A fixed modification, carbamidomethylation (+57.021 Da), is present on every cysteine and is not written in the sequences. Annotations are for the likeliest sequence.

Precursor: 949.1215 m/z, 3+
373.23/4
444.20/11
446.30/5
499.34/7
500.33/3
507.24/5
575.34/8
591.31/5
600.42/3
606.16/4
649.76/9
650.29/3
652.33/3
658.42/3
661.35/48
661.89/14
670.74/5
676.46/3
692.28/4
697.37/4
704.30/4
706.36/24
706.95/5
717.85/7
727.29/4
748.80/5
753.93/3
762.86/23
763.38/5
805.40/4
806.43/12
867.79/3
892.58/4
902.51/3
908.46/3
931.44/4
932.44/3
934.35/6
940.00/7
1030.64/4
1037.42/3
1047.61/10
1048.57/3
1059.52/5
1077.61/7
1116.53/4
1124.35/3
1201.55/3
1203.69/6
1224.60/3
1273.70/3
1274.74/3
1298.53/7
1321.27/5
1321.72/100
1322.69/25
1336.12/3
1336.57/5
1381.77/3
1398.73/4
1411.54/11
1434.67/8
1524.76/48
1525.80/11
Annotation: y4 446.30; y5 575.34; y6 704.30; y7 805.40; y8 892.58; y10 1077.61; y11 1224.60; y12 1321.72; y13 1434.67; y13 2+ 717.85; b13 1298.53; b13 2+ 649.76; b14 1411.54; b14 2+ 706.36; b15 1524.76; b15 2+ 762.86; b26 2+ 1336.12; y9-H2O 931.44; y10-H2O 1059.52; b8-H2O or y12 2+ 661.35; y12 13C 1322.69; b15 13C 1525.80
Match: AAEAHAAGIFDDEIIPFQGSTEETGIR 90%
Modified residues: none; Elemental formula: C124H189N33O44; Bonds covered: 11 of 26; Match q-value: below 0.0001; Residues the ladder does not order: A1-E13, Q18-G19, T24-I26

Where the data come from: Species of origin: Prymnesium parvum. Sample conditions: strain: 12B1; material: lyophilized cell pellet; extract: tryptic peptides (urea/SDS lysate). Proteolysis: trypsin. Instrument: Orbitrap Fusion (fragmentation by CID). Low-resolution MS/MS; allow 0.5 m/z on fragment masses.